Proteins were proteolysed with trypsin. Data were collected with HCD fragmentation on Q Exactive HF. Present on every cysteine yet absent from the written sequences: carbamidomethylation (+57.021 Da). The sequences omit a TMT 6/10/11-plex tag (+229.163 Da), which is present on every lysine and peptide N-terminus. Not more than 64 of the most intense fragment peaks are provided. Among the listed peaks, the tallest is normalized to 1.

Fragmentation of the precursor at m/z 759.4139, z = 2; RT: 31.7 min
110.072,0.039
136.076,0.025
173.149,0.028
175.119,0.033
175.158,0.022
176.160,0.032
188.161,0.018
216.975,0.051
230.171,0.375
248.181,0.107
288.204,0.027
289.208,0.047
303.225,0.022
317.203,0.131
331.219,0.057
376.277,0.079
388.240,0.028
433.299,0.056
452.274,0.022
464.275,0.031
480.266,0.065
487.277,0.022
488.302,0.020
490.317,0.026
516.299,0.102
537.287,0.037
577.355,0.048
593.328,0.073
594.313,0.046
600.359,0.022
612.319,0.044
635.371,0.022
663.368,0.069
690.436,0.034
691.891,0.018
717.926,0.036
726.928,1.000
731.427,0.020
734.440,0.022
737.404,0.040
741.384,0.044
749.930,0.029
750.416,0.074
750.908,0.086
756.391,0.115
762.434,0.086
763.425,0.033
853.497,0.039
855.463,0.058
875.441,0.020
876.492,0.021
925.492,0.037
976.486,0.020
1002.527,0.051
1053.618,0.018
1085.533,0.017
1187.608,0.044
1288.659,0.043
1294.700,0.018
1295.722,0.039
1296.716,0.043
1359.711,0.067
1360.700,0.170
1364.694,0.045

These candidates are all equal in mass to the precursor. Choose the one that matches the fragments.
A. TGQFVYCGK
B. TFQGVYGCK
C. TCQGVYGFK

A, TGQFVYCGK.

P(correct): 0.99
Peak labels: 376.277: y1 +K, 433.299: y2 +G, 593.328: y3 +C, 756.391: y4 +Y, 855.463: y5 +V, 1002.527: y6 +F, 1187.608: y8 +GQ, 594.313: y8²⁺, 331.219: b1 +T, 388.240: b2 +G, 516.299: b3 +Q, 663.368: b4 +F, 762.434: b5 +V, 925.492: b6 +Y, 1085.533: b7 +C, 303.225: a1, 488.302: a3, 635.371: a4, 734.440: a5, 750.416: prec-H2O²⁺, 750.908: prec-NH3²⁺, 136.076: immonium Y, 230.171: whole tag